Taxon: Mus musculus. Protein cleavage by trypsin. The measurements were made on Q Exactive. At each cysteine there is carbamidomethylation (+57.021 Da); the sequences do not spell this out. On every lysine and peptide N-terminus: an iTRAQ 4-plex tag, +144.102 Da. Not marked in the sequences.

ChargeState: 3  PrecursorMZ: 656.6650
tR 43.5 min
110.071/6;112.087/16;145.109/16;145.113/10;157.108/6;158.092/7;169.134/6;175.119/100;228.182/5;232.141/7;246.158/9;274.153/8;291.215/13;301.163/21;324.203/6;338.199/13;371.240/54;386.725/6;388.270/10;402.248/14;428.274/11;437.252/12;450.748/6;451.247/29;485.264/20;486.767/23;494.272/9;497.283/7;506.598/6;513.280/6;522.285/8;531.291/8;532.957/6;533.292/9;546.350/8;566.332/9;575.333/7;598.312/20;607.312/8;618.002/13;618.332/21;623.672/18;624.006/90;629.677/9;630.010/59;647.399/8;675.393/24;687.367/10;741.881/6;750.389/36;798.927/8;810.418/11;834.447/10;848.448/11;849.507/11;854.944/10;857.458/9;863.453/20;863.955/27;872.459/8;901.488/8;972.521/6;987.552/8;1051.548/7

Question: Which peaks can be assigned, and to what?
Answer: y1 at 175.119, p-H3PO4+++ at 624.006, y3 at 371.240, b12-H3PO4++ at 750.389, b5++ at 451.247, b3 at 675.393, b6++ at 486.767, SRG internal at 301.163, y12-H3PO4++ at 598.312, y10-H3PO4++ at 485.264, R-NH3 immonium at 112.087, intact tag at 145.109, KE internal at 402.248, b3++ at 338.199, b14-H3PO4++ at 848.448, b10++ at 687.367, a1 at 246.158, b1 at 274.153, b2 at 546.350, b5 at 901.488, b7++ at 522.285, a3 at 647.399, y5-H3PO4 at 497.283, y1-NH3 at 158.092, b7-H2O++ at 513.280, b4++ at 386.725, b6 at 972.521, y1-H2O at 157.108

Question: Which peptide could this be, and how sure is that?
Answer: EKEPEAASSRGS(ph)PVR 99%

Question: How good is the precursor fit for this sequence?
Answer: Calc. m/z 656.6645, error +0.7 ppm.